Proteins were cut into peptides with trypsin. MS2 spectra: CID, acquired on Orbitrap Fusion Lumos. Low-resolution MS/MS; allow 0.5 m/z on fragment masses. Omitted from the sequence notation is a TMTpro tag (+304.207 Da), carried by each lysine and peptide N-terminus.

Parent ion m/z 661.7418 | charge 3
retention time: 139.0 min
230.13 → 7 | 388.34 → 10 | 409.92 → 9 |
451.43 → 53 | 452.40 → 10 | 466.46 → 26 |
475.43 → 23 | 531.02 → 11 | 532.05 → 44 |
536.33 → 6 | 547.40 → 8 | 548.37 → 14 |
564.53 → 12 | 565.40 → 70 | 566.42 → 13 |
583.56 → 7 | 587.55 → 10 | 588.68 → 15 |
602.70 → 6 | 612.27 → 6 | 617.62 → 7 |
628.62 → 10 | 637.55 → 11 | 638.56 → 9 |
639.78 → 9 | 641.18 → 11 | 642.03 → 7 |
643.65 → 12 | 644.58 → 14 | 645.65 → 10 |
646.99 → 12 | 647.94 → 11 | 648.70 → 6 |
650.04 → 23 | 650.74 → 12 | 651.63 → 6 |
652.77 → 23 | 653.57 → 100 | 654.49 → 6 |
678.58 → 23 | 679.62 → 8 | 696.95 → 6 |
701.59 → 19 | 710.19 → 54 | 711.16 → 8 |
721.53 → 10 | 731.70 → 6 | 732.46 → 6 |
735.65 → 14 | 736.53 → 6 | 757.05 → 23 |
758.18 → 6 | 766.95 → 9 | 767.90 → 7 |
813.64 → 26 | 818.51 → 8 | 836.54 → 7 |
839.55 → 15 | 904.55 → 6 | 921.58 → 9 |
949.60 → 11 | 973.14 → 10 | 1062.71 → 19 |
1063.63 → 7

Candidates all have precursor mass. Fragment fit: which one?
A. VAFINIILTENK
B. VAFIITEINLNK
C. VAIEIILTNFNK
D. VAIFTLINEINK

Answer: D

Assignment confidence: secure, 99%
Marked peaks: y1 = 451.43, y1 M+1 = 452.40, b6-H2O++ = 466.46, b2 or b6++ = 475.43, b7++ = 532.05, y2-H2O = 547.40, y2-NH3 = 548.37, y2 = 565.40, y2 M+1 = 566.42, b9-H2O++ = 644.58, b9++ = 653.57, y3 = 678.58, y3 M+1 = 679.62, b10++ = 710.19, b4 = 735.65, b4 M+1 = 736.53, b11++ = 766.95, b5-H2O = 818.51, b5 = 836.54, y5-NH3 = 904.55, y5 = 921.58, b6 = 949.60, b7 = 1062.71, b7 M+1 = 1063.63